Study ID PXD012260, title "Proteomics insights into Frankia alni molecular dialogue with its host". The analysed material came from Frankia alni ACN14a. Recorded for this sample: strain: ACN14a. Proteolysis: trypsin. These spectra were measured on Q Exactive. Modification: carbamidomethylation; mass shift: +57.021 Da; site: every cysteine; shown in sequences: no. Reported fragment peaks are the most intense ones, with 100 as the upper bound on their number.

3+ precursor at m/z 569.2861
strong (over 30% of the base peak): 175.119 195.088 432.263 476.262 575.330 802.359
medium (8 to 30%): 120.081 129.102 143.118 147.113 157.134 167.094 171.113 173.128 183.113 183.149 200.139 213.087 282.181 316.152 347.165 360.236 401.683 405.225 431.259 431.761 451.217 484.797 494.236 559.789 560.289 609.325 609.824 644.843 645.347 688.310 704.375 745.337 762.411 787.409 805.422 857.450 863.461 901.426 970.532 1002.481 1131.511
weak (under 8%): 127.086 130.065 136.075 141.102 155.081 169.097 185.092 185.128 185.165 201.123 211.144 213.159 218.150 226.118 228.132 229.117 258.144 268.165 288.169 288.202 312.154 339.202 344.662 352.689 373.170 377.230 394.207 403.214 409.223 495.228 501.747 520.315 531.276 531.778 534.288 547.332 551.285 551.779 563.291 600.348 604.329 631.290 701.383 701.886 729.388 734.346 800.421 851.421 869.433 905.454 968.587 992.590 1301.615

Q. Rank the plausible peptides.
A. HGPIAVETVGGGHFGDR
Chance of being right: 99%

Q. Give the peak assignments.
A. 120.081 -> imm(F), 127.086 -> internal GP-CO, 143.118 -> internal AV-CO, 155.081 -> internal GP, 157.134 -> internal IA-CO, 167.094 -> a(2), 171.113 -> internal AV, 173.128 -> internal TV-CO, 175.119 -> y(1), 183.113 -> internal TV-H2O, 183.149 -> internal PI-CO, 185.128 -> internal IA, 195.088 -> b(2), 201.123 -> internal TV, 211.144 -> internal PI, 229.117 -> internal VE, 258.144 -> internal TVG, 268.165 -> internal GPI, 288.169 -> b(6)^2, 316.152 -> y(5)^2, 344.662 -> y(6)^2, 347.165 -> y(3), 352.689 -> b(7)^2, 373.170 -> y(7)^2, 377.230 -> a(4), 394.207 -> b(8)-H2O^2, 401.683 -> y(8)^2, 403.214 -> b(8)^2, 405.225 -> b(4), 451.217 -> y(9)^2, 476.262 -> b(5), 494.236 -> y(4), 501.747 -> y(10)^2, 547.332 -> a(6), 575.330 -> b(6), 631.290 -> y(5), 688.310 -> y(6), 704.375 -> b(7), 745.337 -> y(7), 787.409 -> b(8)-H2O, 802.359 -> y(8), 805.422 -> b(8), 901.426 -> y(9), 1002.481 -> y(10), 1131.511 -> y(11), 1301.615 -> y(13)
Probably co-isolated: APLGAEAAPSVR/2 at m/z 569.81, with 169.097 -> b(2), 282.181 -> b(3), 339.202 -> b(4), 600.348 -> y(6), 729.388 -> y(7), 800.421 -> y(8), 857.450 -> y(9), 970.532 -> y(10)